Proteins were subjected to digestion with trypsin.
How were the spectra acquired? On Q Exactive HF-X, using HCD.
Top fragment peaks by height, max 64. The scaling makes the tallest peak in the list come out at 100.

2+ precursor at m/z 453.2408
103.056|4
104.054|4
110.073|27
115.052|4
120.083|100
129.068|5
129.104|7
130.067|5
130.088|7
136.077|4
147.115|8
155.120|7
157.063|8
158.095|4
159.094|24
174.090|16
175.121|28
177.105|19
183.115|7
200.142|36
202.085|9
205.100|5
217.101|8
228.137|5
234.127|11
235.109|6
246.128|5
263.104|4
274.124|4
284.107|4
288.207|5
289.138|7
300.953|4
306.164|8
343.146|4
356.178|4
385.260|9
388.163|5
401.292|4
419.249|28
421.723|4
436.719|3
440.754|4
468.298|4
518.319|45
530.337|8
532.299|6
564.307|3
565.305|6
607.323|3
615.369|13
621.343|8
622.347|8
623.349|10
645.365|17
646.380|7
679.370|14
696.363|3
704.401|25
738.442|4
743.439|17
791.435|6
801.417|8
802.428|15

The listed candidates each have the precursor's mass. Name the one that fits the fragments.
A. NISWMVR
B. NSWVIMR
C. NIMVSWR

B
How many b and y ions does each candidate match? 3 for A, 8 for B and 3 for C.

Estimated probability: 90%
Fragment assignments:
104.054	immonium M
158.095	y1-NH3
159.094	immonium W
174.090	a2
175.121	y1
202.085	b2
289.138	y2-NH3
306.164	y2
388.163	b3
419.249	y3
518.319	y4
704.401	y5
791.435	y6